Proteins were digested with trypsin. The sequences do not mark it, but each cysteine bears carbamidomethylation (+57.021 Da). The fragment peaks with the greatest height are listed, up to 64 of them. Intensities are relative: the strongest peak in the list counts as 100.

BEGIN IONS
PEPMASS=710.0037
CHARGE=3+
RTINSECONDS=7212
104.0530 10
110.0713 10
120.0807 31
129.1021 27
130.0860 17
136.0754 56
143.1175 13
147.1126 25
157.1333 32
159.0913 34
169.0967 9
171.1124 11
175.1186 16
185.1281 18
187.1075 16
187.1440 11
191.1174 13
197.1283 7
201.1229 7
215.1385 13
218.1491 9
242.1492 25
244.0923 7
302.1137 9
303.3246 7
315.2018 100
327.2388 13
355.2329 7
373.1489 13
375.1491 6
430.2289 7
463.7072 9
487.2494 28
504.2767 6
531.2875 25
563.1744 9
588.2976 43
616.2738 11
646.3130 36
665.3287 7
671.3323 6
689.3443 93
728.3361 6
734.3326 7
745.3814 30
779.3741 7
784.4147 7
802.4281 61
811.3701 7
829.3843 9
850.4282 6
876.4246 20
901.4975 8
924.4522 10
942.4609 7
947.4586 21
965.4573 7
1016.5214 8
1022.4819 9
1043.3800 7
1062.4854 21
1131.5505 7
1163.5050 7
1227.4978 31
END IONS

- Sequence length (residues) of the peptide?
  Length: 20 residues.

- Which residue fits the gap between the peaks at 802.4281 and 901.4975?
  They sit 99.0694 apart, and that matches valine (V) (residue mass 99.0684).

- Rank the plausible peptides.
  ALGLYM(+15.99)NM(+15.99)ADDVLTTGDPAK - 99%

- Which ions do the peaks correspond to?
  104.05 = immonium M, 129.10 = y1-H2O+, 130.09 = y1-NH3+, 136.08 = immonium Y, 143.12 = int LG-CO, 147.11 = y1+, 157.13 = a2+, 169.10 = int PA, 171.11 = int LG, 185.13 = b2+, 187.14 = int LT-CO, 197.13 = int LT-H2O, 201.12 = y2-NH3+, 215.14 = int LT, 218.15 = y2+, 242.15 = b3+, 315.20 = y3+, 327.24 = a4+, 355.23 = b4+, 375.15 = int TTGD, 430.23 = y4+, 487.25 = y5+, 588.30 = y6+, 665.33 = b6+, 671.33 = y7-H2O+, 689.34 = y7+, 779.37 = b7+, 784.41 = y8-H2O+, 802.43 = y8+, 901.50 = y9+, 1016.52 = y10+, 1131.55 = y11+, 1163.51 = b11-CH4SO+, 1227.50 = b11+

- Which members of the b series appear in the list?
  b2, b3, b4, b6, b7 and b11.

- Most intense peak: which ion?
  m/z 315.2018 = y3+; the last 3 residues (PAK), charge 1+.